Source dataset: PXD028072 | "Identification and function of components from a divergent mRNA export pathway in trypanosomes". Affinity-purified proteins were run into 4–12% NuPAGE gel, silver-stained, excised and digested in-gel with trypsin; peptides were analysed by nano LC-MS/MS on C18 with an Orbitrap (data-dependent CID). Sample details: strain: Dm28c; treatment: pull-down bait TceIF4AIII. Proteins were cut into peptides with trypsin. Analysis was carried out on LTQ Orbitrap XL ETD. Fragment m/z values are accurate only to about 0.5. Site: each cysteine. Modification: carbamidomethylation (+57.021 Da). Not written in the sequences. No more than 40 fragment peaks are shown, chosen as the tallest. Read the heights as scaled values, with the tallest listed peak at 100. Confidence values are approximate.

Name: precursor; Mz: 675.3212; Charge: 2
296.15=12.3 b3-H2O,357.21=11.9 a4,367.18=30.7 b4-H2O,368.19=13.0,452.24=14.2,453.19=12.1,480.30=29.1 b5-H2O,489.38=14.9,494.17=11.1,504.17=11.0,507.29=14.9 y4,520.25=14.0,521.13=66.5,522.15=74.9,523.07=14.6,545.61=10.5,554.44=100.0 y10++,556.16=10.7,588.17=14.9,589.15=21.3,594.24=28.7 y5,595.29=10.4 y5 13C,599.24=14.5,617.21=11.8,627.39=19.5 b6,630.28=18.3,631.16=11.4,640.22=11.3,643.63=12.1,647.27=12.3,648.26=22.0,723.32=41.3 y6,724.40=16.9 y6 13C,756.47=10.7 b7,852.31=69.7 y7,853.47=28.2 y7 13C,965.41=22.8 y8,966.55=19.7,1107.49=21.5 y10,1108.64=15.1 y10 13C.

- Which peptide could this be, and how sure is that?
  EIAALEESM(ox)NAR, high, 99%